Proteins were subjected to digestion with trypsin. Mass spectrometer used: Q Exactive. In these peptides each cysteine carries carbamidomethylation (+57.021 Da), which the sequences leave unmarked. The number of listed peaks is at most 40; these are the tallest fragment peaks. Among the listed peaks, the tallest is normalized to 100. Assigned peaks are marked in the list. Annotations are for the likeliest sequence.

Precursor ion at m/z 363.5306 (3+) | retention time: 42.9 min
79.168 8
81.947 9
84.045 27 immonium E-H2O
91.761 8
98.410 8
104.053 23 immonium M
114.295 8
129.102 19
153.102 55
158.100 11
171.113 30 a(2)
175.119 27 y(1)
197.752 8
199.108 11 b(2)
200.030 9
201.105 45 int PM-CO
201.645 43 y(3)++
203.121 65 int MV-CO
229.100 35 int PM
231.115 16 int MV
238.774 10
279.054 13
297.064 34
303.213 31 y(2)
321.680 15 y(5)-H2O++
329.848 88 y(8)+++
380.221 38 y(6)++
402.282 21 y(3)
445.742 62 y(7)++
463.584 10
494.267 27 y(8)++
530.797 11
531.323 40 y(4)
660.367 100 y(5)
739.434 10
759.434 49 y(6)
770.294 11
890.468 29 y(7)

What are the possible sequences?
TPMVEEVKR - 0.99